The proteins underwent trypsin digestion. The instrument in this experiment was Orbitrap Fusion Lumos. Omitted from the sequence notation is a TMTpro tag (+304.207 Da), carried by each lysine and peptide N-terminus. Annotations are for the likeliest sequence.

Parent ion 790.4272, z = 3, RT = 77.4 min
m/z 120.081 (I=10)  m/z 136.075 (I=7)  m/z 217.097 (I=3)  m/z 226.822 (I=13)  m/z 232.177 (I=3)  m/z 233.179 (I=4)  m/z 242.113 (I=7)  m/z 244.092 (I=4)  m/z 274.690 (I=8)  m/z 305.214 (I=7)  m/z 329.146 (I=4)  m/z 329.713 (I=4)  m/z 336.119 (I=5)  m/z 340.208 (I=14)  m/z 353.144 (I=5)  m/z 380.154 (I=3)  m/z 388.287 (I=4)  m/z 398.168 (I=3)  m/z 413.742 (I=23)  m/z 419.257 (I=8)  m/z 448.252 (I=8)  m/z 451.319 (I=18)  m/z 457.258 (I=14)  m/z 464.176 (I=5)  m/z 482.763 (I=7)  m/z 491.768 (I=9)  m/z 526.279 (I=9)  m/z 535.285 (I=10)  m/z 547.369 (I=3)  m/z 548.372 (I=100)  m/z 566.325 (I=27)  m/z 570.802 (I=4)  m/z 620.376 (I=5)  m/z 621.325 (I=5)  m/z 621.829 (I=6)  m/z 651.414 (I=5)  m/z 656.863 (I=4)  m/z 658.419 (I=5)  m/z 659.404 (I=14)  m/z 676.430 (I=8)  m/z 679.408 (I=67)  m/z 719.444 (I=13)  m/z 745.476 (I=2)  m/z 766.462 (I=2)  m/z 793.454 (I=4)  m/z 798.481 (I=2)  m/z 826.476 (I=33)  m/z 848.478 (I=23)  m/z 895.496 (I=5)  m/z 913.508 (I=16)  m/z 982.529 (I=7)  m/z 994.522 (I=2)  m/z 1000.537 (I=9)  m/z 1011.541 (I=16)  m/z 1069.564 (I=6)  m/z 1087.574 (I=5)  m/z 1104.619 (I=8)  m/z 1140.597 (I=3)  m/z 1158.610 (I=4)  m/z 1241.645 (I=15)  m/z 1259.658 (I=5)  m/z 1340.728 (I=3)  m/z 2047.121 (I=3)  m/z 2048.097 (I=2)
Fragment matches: 451.319 [y1], 548.372 [y2], 274.690 [y2++], 676.430 [y3], 848.478 [y5], 1011.541 [y6], 419.257 [b1], 566.325 [b2], 679.408 [b3], 826.476 [b4], 913.508 [b5], 1000.537 [b6], 1087.574 [b7], 1158.610 [b8], 1259.658 [b9], 658.419 [y3-H2O], 659.404 [y3-NH3], 994.522 [y6-NH3], 895.496 [b5-H2O], 982.529 [b6-H2O], 1069.564 [b7-H2O], 1140.597 [b8-H2O], 1241.645 [b9-H2O], 651.414 [a3], 798.481 [a4], 244.092 [int(DQ)], 336.119 [int(YGD)], 398.168 [int(GDQP)], 464.176 [int(YGDQ)], 120.081 [imm(F)], 136.075 [imm(Y)], 305.214 [cleaved tag]
Match: NFIFSSSATVYGDQPK 99%
PTMs: only the fixed ones
Chemical formula: C96[13C]14H167N21[15N]4O32
Theoretical neutral mass: 2368.2560 Da
Backbone bonds with an ion: 14 of 15
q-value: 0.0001
Precursor neutral mass: 2368.260 Da
Order taken from the database: G12-D13